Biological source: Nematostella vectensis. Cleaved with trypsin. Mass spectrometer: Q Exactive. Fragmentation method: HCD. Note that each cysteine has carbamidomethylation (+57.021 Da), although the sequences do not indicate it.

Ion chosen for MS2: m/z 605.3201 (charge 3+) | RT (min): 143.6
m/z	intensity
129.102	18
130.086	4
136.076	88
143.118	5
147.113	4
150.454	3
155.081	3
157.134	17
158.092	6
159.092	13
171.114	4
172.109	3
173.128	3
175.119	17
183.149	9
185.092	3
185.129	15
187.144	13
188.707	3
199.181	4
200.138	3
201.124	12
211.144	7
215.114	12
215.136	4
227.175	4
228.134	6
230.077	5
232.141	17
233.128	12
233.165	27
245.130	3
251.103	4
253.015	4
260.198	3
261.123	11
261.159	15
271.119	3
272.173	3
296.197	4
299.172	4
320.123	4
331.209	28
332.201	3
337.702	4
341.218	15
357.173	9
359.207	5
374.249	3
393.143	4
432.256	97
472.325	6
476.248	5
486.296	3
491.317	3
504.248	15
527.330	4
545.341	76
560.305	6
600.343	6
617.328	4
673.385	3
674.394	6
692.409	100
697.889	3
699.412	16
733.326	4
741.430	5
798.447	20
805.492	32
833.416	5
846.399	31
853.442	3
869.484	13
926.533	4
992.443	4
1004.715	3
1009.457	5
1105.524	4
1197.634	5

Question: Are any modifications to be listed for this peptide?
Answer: No, none.

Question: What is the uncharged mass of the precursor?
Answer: Neutral mass: 1812.938 Da; formula: (m/z − 1.00728) × 3.

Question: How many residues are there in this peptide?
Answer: Residues: 16.

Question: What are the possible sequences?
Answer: LAGDFLNDYLFLTVGR [near certain]

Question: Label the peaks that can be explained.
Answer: y6 = 692.409, y4 = 432.256, immonium Y = 136.076, y5 = 545.341, y7 = 805.492, b8 = 846.399, y3 = 331.209, int. FL-CO = 233.165, a2 = 157.134, y2 = 232.141, y1 = 175.119, b5 = 504.248, int. FL = 261.159, b2 = 185.129, y2-NH3 = 215.114, int. TV = 201.124, b4 = 357.173, y6-H2O = 674.394, int. LN = 228.134, y1-NH3 = 158.092, a5 = 476.248, b9 = 1009.457, int. ND = 230.077, y10 = 1197.634, y6-H2O²⁺ = 337.702, b9-NH3 = 992.443, b6 = 617.328, int. NDY = 393.143, int. GDF = 320.123, y5-H2O = 527.330, b10-NH3 = 1105.524, int. TV-CO = 173.128, int. LN-CO = 200.138

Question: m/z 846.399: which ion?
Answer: The ion at m/z 846.399 is b8, corresponding to the first 8 residues (LAGDFLND), charge 1+.

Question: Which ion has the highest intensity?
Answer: The identity of the m/z 692.409 peak is y6: the last 6 residues (FLTVGR), charge 1+.

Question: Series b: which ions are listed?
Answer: b2, b4, b5, b6, b8 and b9.